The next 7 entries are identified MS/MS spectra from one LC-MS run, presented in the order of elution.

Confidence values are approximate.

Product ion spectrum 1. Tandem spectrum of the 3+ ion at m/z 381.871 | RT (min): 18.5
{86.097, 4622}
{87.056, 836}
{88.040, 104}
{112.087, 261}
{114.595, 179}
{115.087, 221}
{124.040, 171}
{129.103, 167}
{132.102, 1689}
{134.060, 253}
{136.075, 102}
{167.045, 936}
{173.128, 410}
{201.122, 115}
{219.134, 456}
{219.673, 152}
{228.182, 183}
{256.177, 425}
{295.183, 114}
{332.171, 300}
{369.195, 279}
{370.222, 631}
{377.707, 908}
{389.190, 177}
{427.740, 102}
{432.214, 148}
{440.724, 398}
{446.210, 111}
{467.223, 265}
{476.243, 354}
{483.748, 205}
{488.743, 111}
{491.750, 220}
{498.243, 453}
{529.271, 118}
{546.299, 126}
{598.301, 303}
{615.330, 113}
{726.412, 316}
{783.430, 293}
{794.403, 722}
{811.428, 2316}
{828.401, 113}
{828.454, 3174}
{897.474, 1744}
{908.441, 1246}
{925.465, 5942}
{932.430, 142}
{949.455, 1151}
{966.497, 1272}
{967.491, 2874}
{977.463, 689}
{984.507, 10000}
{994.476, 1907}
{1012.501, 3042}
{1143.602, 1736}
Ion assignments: 132.102 [y1] | 219.134 [y2] | 546.299 [y5] | 256.177 [b2] | 370.222 [b3] | 598.301 [b5] | 377.707 [b6^2] | 811.428 [b7] | 925.465 [b8] | 1012.501 [b9] | 201.122 [y2-H2O] | 529.271 [y5-NH3] | 369.195 [b6-NH3^2] | 794.403 [b7-NH3] | 908.441 [b8-NH3] | 498.243 [b9-NH3^2] | 228.182 [a2] | 783.430 [a7] | 897.474 [a8] | 984.507 [a9] | 1143.602 [parent] | 86.097 [L/I immonium] | 87.056 [N immonium] | 112.087 [R-NH3 immonium]
Best hit: RVNNNRGNSL
ID confidence: almost certain, 99%
Chemical formula: C44H78N20O16
Protein match: Signal recognition particle receptor subunit beta (SRPRB, Q9Y5M8)
Neutral mass: 1142.591 Da

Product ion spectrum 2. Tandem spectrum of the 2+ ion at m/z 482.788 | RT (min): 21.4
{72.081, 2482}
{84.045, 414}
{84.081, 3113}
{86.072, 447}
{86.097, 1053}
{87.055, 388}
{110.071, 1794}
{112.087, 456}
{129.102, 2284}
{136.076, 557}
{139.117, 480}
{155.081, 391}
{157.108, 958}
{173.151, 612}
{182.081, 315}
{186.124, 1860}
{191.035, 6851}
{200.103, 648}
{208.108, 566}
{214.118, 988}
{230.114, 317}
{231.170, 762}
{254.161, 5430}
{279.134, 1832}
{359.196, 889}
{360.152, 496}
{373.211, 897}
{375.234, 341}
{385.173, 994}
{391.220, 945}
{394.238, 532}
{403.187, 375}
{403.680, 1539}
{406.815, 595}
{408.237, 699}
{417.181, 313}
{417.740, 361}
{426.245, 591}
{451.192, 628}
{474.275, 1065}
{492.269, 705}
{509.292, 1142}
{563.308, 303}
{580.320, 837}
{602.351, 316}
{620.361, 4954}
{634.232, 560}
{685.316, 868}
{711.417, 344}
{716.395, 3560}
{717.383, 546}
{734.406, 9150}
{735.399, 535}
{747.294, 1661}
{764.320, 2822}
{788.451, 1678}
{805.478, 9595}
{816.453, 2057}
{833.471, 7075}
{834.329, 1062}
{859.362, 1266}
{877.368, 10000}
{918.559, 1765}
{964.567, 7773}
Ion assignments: 231.170 [y2] | 711.417 [y6] | 254.161 [b2] | 391.220 [b3] | 492.269 [b4] | 620.361 [b5] | 734.406 [b6] | 833.471 [b7] | 373.211 [b3-H2O] | 602.351 [b5-H2O] | 716.395 [b6-H2O] | 717.383 [b6-NH3] | 359.196 [b6-NH3^2] | 816.453 [b7-NH3] | 408.237 [b7-H2O^2] | 805.478 [a7] | 474.275 [parent-NH3^2] | 964.567 [parent] | 72.081 [V immonium] | 84.081 [K-NH3 immonium] | 86.097 [L/I immonium] | 87.055 [N immonium] | 110.071 [H immonium] | 112.087 [R-NH3 immonium]
Best hit: RPHTKNVL
ID confidence: almost certain, 99%
Chemical formula: C42H73N15O11
Protein match: Transformation/transcription domain-associated protein (TRRAP, Q9Y4A5)
Neutral mass: 963.561 Da

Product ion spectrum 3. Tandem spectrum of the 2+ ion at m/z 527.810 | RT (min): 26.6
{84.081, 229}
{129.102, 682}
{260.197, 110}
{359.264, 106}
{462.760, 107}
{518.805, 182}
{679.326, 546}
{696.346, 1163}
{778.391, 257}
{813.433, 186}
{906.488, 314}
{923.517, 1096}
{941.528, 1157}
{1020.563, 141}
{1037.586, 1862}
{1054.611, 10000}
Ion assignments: 260.197 [y2] | 359.264 [y3] | 696.346 [b6] | 923.517 [b8] | 679.326 [b6-NH3] | 778.391 [b7-NH3] | 906.488 [b8-NH3] | 518.805 [parent-H2O^2] | 1054.611 [parent] | 84.081 [K-NH3 immonium]
Best hit: NPRRGDVKL
ID confidence: highly likely, 90%
Chemical formula: C44H79N17O13
Protein match: Protein angel homolog 1 (ANGEL1, Q9UNK9)
Neutral mass: 1053.605 Da

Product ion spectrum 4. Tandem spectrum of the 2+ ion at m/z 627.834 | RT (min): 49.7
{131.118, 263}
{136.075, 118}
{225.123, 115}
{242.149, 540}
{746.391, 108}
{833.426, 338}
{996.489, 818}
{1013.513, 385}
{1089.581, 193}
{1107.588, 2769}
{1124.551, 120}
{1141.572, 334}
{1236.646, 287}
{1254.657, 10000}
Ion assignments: 1013.513 [y8] | 1141.572 [y9] | 242.149 [b2] | 1089.581 [b9] | 746.391 [y6-NH3] | 833.426 [y7-NH3] | 996.489 [y8-NH3] | 1124.551 [y9-NH3] | 225.123 [b2-NH3] | 1254.657 [parent] | 136.075 [Y immonium]
Best hit: IQYSGEVRRF
ID confidence: highly likely, 90%
Chemical formula: C56H87N17O16
Protein match: Catalase (CAT, P04040)
Neutral mass: 1253.653 Da

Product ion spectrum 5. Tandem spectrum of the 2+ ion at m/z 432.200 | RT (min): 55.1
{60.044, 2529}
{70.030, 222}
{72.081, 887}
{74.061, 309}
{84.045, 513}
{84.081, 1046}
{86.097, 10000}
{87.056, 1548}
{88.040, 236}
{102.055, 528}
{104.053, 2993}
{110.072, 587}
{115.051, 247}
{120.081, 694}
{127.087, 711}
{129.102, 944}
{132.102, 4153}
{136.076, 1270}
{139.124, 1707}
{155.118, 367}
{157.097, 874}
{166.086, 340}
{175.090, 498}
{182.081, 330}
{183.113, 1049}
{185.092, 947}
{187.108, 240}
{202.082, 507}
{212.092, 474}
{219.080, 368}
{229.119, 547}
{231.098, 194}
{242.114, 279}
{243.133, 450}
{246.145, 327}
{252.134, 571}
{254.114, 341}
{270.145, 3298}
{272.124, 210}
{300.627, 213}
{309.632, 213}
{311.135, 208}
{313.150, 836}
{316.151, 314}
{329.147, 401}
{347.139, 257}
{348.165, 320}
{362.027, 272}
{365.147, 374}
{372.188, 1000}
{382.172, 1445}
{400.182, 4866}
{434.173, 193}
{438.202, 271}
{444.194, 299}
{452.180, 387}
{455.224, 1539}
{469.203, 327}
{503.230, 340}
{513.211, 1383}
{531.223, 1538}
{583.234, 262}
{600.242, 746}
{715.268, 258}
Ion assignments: 132.102 [y1] | 246.145 [y2] | 185.092 [b2] | 272.124 [b3] | 329.147 [b4] | 400.182 [b5] | 531.223 [b6] | 229.119 [y2-NH3] | 316.151 [y3-NH3] | 254.114 [b3-H2O] | 311.135 [b4-H2O] | 382.172 [b5-H2O] | 513.211 [b6-H2O] | 600.242 [b7-H2O] | 715.268 [b8-NH3] | 60.044 [a1] | 157.097 [a2] | 372.188 [a5] | 503.230 [a6] | 202.082 [internal-SN] | 219.080 [internal-MS] | 242.114 [internal-PSG] | 313.150 [internal-PSGA] | 347.139 [internal-SGAM] | 444.194 [internal-PSGAM] | 86.097 [L/I immonium] | 87.056 [N immonium] | 104.053 [M immonium]
Best hit: SPSGAMSNL
ID confidence: almost certain, 99%
Chemical formula: C34H58N10O14S
Protein match: AT-rich interactive domain-containing protein 1B (ARID1B, Q8NFD5)
Neutral mass: 862.385 Da

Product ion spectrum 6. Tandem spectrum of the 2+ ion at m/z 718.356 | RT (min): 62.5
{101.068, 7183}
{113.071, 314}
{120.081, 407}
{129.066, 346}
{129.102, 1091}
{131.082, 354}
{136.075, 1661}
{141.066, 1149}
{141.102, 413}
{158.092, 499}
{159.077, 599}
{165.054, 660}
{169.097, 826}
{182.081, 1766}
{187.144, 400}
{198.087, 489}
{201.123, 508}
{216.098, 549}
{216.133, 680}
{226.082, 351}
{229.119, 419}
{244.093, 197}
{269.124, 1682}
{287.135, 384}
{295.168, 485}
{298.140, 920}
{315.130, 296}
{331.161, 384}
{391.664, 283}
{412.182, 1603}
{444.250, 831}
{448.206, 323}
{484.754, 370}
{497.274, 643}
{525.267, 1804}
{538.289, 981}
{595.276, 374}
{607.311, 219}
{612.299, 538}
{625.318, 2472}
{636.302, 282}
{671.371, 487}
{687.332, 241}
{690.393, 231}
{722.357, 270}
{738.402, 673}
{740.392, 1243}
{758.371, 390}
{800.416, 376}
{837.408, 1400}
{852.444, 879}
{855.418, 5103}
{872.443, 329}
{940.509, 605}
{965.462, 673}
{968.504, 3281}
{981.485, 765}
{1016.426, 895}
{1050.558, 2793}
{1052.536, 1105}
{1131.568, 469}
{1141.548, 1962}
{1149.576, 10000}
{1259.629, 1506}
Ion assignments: 182.081 [y1] | 295.168 [y2] | 538.289 [y4] | 625.318 [y5] | 738.402 [y6] | 852.444 [y7] | 981.485 [y8] | 1052.536 [y9] | 1149.576 [y10] | 159.077 [b2] | 287.135 [b3] | 1141.548 [b11] | 607.311 [y5-H2O] | 1131.568 [y10-H2O] | 1259.629 [y11-H2O] | 141.066 [b2-H2O] | 269.124 [b3-H2O] | 131.082 [a2] | 141.102 [internal-PA-CO] | 169.097 [internal-PA] | 198.087 [internal-SQ-H2O] | 201.123 [internal-IS] | 216.098 [internal-SQ] | 216.133 [internal-SK] | 226.082 [internal-EN-H2O] | 229.119 [internal-DL] | 244.093 [internal-EN] | 298.140 [internal-PAE] | 315.130 [internal-AEN] | 331.161 [internal-SKD] | 412.182 [internal-PAEN] | 525.267 [internal-PAENI] | 612.299 [internal-PAENIS] | 136.075 [Y immonium]
Best hit: ASQPAENISKDLY
ID confidence: almost certain, 99%
Chemical formula: C62H98N16O23
Protein match: A-kinase-interacting protein 1 (AKIP1, Q9NQ31)
Neutral mass: 1434.697 Da

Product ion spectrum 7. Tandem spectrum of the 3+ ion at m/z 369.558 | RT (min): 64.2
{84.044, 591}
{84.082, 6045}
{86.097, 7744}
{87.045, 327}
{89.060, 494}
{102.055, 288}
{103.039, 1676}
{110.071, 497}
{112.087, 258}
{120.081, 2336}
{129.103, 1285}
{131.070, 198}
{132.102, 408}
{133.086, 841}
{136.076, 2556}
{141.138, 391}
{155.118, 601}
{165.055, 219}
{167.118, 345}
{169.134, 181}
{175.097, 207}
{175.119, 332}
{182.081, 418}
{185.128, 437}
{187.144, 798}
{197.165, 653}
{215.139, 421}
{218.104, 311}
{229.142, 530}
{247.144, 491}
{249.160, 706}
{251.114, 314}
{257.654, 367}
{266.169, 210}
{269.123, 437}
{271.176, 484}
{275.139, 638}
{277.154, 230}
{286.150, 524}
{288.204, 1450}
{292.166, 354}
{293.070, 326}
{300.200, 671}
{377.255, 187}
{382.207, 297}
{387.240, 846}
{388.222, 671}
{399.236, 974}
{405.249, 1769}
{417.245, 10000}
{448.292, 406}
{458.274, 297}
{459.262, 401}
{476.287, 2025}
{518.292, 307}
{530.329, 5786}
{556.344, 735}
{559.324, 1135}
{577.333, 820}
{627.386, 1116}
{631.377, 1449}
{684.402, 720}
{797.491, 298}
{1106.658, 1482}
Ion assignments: 132.102 [y1] | 288.204 [y2] | 417.245 [y3] | 530.329 [y4] | 631.377 [y5] | 292.166 [b2] | 405.249 [b3] | 476.287 [b4] | 577.333 [b5] | 271.176 [y2-NH3] | 399.236 [y3-H2O] | 684.402 [y6-H2O] | 797.491 [y7-H2O] | 275.139 [b2-NH3] | 387.240 [b3-H2O] | 388.222 [b3-NH3] | 458.274 [b4-H2O] | 459.262 [b4-NH3] | 559.324 [b5-H2O] | 377.255 [a3] | 448.292 [a4] | 1106.658 [parent] | 185.128 [internal-LA] | 187.144 [internal-TL-CO] | 215.139 [internal-TL] | 249.160 [internal-YL-CO] | 277.154 [internal-YL] | 286.150 [internal-ER] | 84.044 [E-H2O immonium] | 84.082 [K-NH3 immonium] | 86.097 [L/I immonium] | 102.055 [E immonium] | 112.087 [R-NH3 immonium] | 136.076 [Y immonium]
Best hit: KYLATLERL
ID confidence: almost certain, 99%
Chemical formula: C51H87N13O14
Protein match: Non-receptor tyrosine-protein kinase TYK2 (TYK2, P29597)
Neutral mass: 1105.652 Da

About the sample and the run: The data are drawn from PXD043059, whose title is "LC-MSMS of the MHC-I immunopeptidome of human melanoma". The analysed material came from Homo sapiens. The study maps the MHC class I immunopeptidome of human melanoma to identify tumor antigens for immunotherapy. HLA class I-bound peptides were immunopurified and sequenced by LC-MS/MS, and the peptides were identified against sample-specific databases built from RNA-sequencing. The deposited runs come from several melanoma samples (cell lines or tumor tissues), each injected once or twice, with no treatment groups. The sample: extract: MHC class I immunoprecipitated peptides. Enzyme: none (no digestion step). Note that the instrument was orbitrap.